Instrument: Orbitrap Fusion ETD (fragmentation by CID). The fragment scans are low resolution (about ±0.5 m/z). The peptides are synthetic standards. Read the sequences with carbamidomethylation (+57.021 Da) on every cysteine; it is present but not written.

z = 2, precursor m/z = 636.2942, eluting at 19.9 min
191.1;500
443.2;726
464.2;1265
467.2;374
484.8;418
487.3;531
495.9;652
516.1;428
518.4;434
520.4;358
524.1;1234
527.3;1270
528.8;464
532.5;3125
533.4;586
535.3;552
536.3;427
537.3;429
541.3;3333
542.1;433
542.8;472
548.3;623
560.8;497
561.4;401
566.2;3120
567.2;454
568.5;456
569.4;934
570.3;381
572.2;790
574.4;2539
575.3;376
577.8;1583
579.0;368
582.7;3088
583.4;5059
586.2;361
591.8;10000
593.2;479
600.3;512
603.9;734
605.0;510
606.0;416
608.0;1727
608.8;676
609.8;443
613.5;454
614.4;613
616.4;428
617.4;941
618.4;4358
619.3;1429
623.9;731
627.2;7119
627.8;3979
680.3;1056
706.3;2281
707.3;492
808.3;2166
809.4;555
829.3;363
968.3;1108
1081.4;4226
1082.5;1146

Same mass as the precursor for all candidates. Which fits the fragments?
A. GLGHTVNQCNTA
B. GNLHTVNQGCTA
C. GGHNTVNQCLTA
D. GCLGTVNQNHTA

Candidate C. Per candidate, the matched b and y ions number 7 for A, 6 for B, 14 for C and 7 for D.

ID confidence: high
Peak labels:
| m/z | ion |
|---|---|
| 191.1 | y2 |
| 464.2 | y4 |
| 467.2 | b5 |
| 541.3 | b10^2 |
| 548.3 | b6-H2O |
| 566.2 | b6 |
| 567.2 | b6 isotope |
| 591.8 | b11^2 |
| 608.0 | y11^2 |
| 627.2 | p-H2O^2 |
| 680.3 | b7 |
| 706.3 | y6 |
| 707.3 | y6 isotope |
| 808.3 | b8 |
| 809.4 | b8 isotope |
| 968.3 | b9 |
| 1081.4 | b10 |
| 1082.5 | b10 isotope |